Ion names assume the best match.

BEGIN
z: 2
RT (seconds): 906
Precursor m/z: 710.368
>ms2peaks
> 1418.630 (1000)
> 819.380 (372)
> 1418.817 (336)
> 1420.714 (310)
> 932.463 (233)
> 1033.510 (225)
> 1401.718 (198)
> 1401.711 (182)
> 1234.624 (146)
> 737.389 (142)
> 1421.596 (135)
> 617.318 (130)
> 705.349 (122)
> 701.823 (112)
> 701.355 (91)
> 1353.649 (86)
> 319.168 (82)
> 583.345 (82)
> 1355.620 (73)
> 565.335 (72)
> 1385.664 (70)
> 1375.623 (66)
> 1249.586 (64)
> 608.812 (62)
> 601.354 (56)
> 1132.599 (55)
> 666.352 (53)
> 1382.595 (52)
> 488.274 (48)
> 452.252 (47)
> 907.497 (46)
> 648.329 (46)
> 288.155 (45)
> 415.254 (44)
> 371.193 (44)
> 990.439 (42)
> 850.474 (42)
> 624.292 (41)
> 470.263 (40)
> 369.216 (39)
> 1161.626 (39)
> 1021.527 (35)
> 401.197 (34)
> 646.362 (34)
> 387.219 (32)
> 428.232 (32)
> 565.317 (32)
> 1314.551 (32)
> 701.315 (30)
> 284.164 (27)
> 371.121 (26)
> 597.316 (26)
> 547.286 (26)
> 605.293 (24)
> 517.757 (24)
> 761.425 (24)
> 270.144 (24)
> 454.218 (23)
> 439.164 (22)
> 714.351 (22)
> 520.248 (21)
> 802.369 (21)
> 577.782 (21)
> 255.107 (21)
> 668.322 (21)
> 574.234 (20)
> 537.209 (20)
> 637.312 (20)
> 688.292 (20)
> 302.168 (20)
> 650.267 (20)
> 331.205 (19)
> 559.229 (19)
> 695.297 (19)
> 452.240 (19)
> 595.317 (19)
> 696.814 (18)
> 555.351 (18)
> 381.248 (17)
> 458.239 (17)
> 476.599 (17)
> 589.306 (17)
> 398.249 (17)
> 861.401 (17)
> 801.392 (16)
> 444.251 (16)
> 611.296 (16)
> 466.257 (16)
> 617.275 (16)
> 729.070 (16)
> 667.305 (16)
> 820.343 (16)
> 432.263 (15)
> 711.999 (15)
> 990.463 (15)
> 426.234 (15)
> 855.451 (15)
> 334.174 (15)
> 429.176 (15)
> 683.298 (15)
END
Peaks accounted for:
  270.144 b3-H2O
  288.155 b3
  302.168 int TVT
  319.168 y3
  369.216 b4-H2O
  387.219 b4
  401.197 y8-H2O(2+)
  415.254 int TVTL
  432.263 y4
  458.239 y9-NH3(2+)
  470.263 b5-H2O
  488.274 b5
  547.286 y5
  583.345 b6-H2O
  601.354 b6
  608.812 y12-NH3(2+)
  617.318 y12(2+)
  648.329 y6
  705.349 y7
  801.392 y8-H2O
  802.369 y8-NH3
  819.380 y8
  855.451 b9-H2O
  932.463 y9
  1033.510 y10
  1132.599 y11
Sequences that fit:
* SVTVTLNGTDISGR (prob. 0.90)
Elemental formula: C58H102N18O23; Bond coverage: 10 of 13; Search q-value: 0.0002; Source protein: Outer membrane autotransporter barrel domain protein (Amuc_0687, B2UPY9); Protein positions: 617-630; Species: Akkermansia muciniphila; Cleavage: one end was not made by the enzyme; Order not shown by the fragments: S1-V2, S12-R14

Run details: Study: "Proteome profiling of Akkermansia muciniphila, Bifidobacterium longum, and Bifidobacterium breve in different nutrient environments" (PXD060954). Organism: Akkermansia muciniphila ATCC BAA-835. Recorded for this sample: strain: ATCC BAA-835; treatment: monoculture; medium: BHI base medium; material: cell pellet; time: 24 h. The proteins had been digested by trypsin. The mass spectrometer used for acquisition was timsTOF Pro.